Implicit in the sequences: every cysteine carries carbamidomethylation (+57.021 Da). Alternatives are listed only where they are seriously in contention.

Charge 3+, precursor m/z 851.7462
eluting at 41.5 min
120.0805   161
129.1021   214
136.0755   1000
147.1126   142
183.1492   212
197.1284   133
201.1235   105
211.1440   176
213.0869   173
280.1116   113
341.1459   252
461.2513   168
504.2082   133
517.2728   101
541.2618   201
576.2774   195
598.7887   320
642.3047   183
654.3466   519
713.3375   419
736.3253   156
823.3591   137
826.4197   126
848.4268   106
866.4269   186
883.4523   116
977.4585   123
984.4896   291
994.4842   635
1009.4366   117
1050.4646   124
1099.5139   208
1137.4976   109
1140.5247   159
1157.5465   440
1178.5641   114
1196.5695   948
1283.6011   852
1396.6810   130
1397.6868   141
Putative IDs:
* LPLSNEPDQYISPDGTIHDWQK | almost certain
Modifications: none
Mass error: -0.6 ppm
Bonds covered: 14 of 21
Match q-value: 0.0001
Matched peaks: 147.1126 is y1 +K | 461.2513 is y3 +WQ | 576.2774 is y4 +D | 713.3375 is y5 +H | 826.4197 is y6 +I | 984.4896 is y8 +GT | 1099.5139 is y9 +D | 1196.5695 is y10 +P | 598.7887 is y10 2+ | 1283.6011 is y11 +S | 642.3047 is y11 2+ | 1396.6810 is y12 +I | 211.1440 is b2 +LP | 654.3466 is b6 | 866.4269 is b8 +PD | 994.4842 is b9 +Q | 1157.5465 is b10 +Y | 129.1021 is y1-H2O | 541.2618 is y9-H2O 2+ | 1178.5641 is y10-H2O | 977.4585 is b9-NH3 | 1140.5247 is b10-NH3 | 183.1492 is a2 | 201.1235 is LS internal | 213.0869 is PD internal | 341.1459 is NEP internal | 504.2082 is PDQY internal | 136.0755 is immonium Y | 1397.6868 is y12 M+1

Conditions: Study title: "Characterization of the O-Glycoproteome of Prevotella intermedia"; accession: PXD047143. This sample is of Prevotella intermedia ATCC 25611 = DSM 20706 origin. Conditions of this sample: strain: ATCC 25611. Proteolysis: trypsin. MS used: Orbitrap Fusion Lumos.